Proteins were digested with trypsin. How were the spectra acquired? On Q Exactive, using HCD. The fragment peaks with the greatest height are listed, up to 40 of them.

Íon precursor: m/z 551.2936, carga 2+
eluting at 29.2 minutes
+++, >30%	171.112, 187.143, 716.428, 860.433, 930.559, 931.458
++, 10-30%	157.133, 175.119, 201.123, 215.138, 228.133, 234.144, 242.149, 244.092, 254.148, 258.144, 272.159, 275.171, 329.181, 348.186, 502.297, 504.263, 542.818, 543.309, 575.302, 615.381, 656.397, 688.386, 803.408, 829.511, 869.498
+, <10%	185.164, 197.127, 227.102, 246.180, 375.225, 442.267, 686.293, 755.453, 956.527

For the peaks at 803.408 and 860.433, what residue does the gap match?
A gap of 57.025 fits glycine (G), residue mass 57.021.

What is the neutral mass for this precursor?
The m/z less the proton mass (1.00728), all multiplied by 2, is 1100.573 Da.

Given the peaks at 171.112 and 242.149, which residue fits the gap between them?
Gap: 71.037 | Match: alanine (A) | Residue mass: 71.037

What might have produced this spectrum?
GIAGDLAEEVK
ID confidence: 99%
Competing matches: none

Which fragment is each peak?
b2 = 171.112, y8 = 860.433, y5 = 575.302, y7 = 803.408, y6 = 688.386, internal-AGD = 244.092, y4 = 504.263, b3 = 242.149, y2 = 246.180, y3 = 375.225
Probable co-eluting peptide: RPFAAIVGGSK, charge 2, m/z 551.82; its peaks: y2 = 234.144, y4 = 348.186, b7 = 755.453, b9 = 869.498, b10 = 956.527